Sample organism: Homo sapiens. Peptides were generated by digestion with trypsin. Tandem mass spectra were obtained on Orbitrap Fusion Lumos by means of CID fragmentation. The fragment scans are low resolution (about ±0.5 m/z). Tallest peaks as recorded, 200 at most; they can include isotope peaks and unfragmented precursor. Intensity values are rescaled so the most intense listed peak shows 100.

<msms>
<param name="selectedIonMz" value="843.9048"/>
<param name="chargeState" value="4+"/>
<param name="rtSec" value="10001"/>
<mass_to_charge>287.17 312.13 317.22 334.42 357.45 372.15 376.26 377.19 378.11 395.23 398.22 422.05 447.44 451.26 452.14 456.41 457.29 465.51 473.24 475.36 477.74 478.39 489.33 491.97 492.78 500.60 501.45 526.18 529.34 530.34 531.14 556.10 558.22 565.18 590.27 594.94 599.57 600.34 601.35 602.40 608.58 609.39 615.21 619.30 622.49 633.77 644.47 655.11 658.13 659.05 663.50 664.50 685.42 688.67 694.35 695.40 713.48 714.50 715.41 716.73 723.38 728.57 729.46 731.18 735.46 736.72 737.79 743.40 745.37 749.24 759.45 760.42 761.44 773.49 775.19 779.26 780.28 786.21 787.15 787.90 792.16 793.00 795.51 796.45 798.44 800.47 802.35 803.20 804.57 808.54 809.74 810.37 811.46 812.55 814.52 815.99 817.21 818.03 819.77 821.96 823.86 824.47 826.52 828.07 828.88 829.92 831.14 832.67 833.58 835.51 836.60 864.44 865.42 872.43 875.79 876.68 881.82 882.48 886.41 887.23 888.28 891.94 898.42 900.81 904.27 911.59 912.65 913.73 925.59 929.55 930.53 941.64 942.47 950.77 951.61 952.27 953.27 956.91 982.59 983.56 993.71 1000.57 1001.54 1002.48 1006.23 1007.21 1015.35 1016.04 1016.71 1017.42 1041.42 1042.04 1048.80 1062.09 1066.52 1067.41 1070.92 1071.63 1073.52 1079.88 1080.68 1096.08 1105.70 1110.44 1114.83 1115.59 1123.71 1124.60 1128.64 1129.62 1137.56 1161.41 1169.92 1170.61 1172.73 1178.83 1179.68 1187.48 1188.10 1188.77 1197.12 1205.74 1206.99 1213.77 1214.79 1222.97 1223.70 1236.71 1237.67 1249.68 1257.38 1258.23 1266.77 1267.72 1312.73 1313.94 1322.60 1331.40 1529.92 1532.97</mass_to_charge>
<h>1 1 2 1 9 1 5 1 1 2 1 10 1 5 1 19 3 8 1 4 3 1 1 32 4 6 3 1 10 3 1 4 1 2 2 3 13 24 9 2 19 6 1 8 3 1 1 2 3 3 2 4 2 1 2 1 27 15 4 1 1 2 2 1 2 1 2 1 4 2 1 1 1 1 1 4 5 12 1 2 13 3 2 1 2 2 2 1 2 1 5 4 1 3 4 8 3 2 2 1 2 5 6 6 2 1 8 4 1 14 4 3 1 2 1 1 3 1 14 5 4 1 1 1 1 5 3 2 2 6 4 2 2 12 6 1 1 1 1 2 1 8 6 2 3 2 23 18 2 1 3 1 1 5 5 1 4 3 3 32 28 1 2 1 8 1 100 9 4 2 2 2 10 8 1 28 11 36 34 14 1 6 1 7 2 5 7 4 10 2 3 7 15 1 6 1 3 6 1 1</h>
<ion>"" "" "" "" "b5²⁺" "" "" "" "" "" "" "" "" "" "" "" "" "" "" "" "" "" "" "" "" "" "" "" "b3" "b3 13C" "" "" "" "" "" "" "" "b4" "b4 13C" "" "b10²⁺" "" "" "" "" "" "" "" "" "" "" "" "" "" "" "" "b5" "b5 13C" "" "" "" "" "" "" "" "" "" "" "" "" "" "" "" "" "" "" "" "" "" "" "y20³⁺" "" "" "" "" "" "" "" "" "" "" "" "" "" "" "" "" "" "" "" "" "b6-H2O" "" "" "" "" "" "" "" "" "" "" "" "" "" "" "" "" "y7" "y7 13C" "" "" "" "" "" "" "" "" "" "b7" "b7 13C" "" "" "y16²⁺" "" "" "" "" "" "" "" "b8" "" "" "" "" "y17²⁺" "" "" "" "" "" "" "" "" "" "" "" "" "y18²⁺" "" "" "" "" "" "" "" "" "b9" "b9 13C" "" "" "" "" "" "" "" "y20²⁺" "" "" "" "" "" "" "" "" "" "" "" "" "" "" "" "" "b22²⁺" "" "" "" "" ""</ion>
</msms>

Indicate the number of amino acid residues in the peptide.
The peptide has 28 residues.

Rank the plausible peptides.
[TMT6plex]-SPDALESAQSEEEVDELSLIDHNEIMSR (99%)

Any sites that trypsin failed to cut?
No.

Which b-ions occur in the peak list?
b3, b4, b5, b7, b8, b9, b10 and b22.

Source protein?
Rap guanine nucleotide exchange factor 1 (RAPGEF1, Q13905), residues 652 to 679.

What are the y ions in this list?
y7, y16, y17, y18 and y20.